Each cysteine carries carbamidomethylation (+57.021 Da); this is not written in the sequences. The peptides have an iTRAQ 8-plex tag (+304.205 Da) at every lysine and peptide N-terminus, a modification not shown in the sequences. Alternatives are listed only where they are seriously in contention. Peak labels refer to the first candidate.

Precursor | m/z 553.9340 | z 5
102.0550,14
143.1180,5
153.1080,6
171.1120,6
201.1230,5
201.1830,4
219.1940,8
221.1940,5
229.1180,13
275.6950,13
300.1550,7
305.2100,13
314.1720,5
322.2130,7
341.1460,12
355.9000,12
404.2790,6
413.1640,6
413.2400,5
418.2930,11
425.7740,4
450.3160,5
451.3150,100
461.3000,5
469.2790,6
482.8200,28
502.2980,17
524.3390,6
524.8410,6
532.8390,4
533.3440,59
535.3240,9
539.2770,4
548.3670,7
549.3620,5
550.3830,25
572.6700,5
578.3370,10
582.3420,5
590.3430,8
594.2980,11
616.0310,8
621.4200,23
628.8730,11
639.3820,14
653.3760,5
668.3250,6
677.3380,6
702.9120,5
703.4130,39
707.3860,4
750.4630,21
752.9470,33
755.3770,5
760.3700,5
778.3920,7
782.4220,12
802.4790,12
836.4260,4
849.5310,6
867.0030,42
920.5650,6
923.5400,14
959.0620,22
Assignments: 451.3150 y1, 550.3830 y2, 275.6950 y2²⁺, 621.4200 y3, 750.4630 y4, 849.5310 y5, 920.5650 y6, 418.2930 b1, 482.8200 b3²⁺, 533.3440 b4²⁺, 639.3820 b6²⁺, 703.4130 b7²⁺, 752.9470 b8²⁺, 802.4790 b9²⁺, 867.0030 b10²⁺, 923.5400 b11²⁺, 959.0620 b12²⁺, 524.3390 b4-H2O²⁺, 143.1180 int. AV-CO, 171.1120 int. AV, 201.1230 int. VE-CO, 229.1180 int. VE, 300.1550 int. AVE, 341.1460 int. PDQ, 413.2400 int. VEIA, 539.2770 int. PDQVV, 668.3250 int. PDQVVE, 102.0550 imm. E, 305.2100 tag ion, 524.8410 b4-H2O²⁺ iso1
First choice: LNKTPDQVVEIAVEAVK (99%)
Chemical formula: C103[13C]21H213N30[15N]3O36 | Calculated mass: 2764.6467 Da | Mass error: -4.7 ppm | Protein: 2-isopropylmalate synthase (PTTT1_LOCUS46617, A0A8J9SG73) | Protein positions: 204-220 | Neutral mass: 2764.634 Da | Residues the ladder does not order: N2-K3, P5-D6

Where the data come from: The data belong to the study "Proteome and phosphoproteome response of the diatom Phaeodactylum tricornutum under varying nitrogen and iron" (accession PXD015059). Sample species: Phaeodactylum tricornutum. Sample conditions: material: cells. Digestion was done with trypsin. The instrument used was LTQ Orbitrap Velos.